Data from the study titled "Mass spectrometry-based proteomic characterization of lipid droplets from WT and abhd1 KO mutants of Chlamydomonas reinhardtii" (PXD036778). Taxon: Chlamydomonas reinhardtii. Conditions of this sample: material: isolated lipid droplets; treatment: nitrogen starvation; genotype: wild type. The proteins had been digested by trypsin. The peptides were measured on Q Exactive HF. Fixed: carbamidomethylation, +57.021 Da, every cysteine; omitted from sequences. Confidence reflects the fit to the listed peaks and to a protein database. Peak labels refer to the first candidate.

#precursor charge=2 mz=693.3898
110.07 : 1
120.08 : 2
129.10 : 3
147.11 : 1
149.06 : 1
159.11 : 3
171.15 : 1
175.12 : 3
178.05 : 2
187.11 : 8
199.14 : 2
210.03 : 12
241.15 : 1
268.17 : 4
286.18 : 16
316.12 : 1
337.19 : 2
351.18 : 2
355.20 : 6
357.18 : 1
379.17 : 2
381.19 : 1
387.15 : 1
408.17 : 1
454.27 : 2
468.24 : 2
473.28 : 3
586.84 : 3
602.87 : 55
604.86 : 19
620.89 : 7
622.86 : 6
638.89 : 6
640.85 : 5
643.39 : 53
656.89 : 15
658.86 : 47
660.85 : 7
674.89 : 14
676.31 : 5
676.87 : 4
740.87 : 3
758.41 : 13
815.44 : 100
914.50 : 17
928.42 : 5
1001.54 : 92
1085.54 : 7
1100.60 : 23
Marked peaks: y_1 +R (175.12); y_5 (473.28); y_7 +GL (643.39); y_8 +N(deam) (758.41); y_9 +G (815.44); y_10 +V (914.50); y_11 +S (1001.54); y_12 +V (1100.60); b_2 +SV (187.11); b_3 +V (286.18); b_3-H2O (268.17); b_5-H2O (454.27); a_2 (159.11); internal VV-CO (171.15); internal VV (199.14)
Potential peptides:
1. SVVVSVGN(deam)GLAAVGR	0.99
Share of listed intensity explained: 58%
Cleavages seen: 9 of 14
Source protein: Mitochondrial proton/calcium exchanger protein (CHLRE_15g639150v5, A0A2K3CWS2)
Measured neutral mass: 1384.765 Da